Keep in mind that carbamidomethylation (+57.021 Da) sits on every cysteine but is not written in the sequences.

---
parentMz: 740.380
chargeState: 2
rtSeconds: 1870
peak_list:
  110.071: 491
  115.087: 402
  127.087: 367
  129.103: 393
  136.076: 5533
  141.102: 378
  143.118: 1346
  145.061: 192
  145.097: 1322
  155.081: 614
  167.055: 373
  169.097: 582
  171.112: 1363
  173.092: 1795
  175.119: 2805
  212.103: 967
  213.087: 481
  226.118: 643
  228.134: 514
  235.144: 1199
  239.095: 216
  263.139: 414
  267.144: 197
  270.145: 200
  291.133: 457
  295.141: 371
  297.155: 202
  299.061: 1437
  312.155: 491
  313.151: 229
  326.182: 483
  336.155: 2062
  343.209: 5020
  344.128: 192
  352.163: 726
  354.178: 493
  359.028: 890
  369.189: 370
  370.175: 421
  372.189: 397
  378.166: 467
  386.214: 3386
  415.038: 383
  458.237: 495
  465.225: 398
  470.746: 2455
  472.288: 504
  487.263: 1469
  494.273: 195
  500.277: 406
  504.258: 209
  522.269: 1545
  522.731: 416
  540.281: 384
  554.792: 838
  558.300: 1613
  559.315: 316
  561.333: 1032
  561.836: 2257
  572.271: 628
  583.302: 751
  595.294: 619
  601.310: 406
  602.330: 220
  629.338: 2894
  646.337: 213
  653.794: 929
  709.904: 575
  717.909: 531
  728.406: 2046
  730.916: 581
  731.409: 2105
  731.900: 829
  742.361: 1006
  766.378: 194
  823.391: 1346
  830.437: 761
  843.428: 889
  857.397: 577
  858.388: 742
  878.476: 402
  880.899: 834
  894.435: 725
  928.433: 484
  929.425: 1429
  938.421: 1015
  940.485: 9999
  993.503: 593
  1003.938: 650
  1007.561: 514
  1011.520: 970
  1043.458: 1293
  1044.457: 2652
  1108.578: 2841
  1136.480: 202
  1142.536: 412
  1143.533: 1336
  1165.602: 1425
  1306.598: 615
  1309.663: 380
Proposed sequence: GLGSGPAPDVAATPGRG 0.99
Mods: none | Chemical formula: C62H102N20O22 | Cleavages seen: 12 of 16 | Organism: Frankia alni
Interpreted peaks:
mz,ion
940.485,y10
386.214,y4
629.338,y7
1108.578,y12
470.746,y10++
728.406,y8
558.300,y6
522.269,b7-H2O
487.263,y5
1165.602,y13
171.112,b2
143.118,a2
1011.520,y11
843.428,y9
554.792,y12++
583.302,y13++
226.118,GPA internal
993.503,b12
228.134,b3
354.178,b5-H2O
312.155,PDV internal
372.189,b5
540.281,b7
1309.663,y15
369.189,y4-NH3
313.151,SGPA internal
297.155,b4-H2O
270.145,ATP internal
Probable co-eluting peptide: TAYVDADFHDPAR (2+, m/z 739.34): b2 173.092, y1 175.119, b3 336.155, y3 343.209, y4 458.237, y5 595.294, y6 742.361, y7 857.397, y8 928.433, y9 1043.458

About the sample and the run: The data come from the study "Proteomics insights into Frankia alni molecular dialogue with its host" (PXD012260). Sample species: Frankia alni ACN14a. Proteins were cut into peptides with trypsin. The instrument in this experiment was Q Exactive.